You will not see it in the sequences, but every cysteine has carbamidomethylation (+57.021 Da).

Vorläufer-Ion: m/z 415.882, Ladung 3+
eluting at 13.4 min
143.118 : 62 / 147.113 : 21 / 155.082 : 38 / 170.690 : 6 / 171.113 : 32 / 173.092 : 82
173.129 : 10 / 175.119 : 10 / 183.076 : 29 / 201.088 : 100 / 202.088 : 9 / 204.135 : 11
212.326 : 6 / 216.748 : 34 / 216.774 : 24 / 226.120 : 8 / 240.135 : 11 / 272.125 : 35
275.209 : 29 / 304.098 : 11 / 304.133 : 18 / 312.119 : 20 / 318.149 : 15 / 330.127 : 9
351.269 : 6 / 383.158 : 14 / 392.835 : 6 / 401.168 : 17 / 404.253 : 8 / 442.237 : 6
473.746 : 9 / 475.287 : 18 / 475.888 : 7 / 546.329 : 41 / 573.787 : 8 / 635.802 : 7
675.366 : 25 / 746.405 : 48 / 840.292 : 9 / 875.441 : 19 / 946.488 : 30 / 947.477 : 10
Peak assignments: y1 147.113 | y2 275.209 | y3 404.253 | y4 475.287 | y5 546.329 | y6 675.366 | y7 746.405 | y8 875.441 | y9 946.488 | y9 2+ 473.746 | y11 2+ 573.787 | b2 171.113 | a2 143.118 | internal AEA 272.125 | internal AEAE 401.168
Top hit: VAEAEAEAAEKK (near certain)
Modifications: none
Monoisotopic mass: 1244.6248 Da
Bond coverage: 11 of 11
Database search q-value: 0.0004
Source protein: Pro-opiomelanocortin (POMC, P01190)
Protein positions: 203-214
Taxon: Bos taurus
Precursor neutral mass: 1244.624 Da
Residues the ladder does not order: none

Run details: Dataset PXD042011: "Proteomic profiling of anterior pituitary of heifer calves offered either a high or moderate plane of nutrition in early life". Sample organism: Bos taurus. Conditions of this sample: material: anterior pituitary; time: 21 weeks of age. Digestion was done with trypsin. For these measurements the instrument was Q Exactive HF and fragmentation was done by HCD.